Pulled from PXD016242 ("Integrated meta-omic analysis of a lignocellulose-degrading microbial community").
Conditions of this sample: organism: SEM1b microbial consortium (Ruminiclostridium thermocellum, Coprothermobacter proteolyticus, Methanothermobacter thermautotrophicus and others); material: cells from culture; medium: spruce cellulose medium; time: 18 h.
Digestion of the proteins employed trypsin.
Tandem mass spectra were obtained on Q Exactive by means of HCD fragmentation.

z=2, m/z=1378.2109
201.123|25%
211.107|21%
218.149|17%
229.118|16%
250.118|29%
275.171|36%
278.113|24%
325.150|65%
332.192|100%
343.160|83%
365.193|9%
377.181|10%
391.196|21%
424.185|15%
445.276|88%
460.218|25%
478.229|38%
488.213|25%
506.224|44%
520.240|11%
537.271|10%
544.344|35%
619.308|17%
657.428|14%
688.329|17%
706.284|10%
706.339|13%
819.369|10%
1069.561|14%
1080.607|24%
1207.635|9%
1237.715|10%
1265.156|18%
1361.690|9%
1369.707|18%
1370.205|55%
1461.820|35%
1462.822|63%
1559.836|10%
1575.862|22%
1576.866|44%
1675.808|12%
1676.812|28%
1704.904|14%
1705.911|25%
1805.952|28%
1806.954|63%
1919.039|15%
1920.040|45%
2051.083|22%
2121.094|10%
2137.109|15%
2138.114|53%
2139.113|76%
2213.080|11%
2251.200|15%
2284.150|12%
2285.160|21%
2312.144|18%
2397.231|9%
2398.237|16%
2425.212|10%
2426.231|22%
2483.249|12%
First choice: EVNYLSMLTENPQRPYYLVLGGAK (confidence 99%)
PTMs: none
Calculated monoisotopic mass: 2754.4051 Da
Explained intensity: 56%
Bond coverage: 17 of 23
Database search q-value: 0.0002
Protein: Phosphoglycerate kinase (pgk, B5Y8I0)
Location: 175-198
Order taken from the database: E1-V2, P12-R14, P15-Y17, A23-K24
Fragment assignments:
- 332.192: y4
- 445.276: y5
- 343.160: b3
- 325.150: b3-H2O
- 506.224: b4
- 478.229: a4
- 275.171: y3
- 1461.820: y13
- 544.344: y6
- 250.118: int(NY-CO)
- 1805.952: y16
- 201.123: a2
- 1705.911: y15 isotope
- 488.213: b4-H2O
- 278.113: int(NY)
- 1080.607: y10
- 1575.862: y14
- 211.107: b2-H2O
- 391.196: int(NYL)
- 619.308: b5
- 688.329: b6-H2O
- 218.149: y2
- 229.118: b2
- 424.185: int(PYY)
- 1919.039: y17
- 2137.109: y19
- 1704.904: y15
- 657.428: y7
- 706.339: b6
- 1675.808: b14
- 377.181: int(VNY)
- 537.271: int(PYYL)
- 819.369: b7-H2O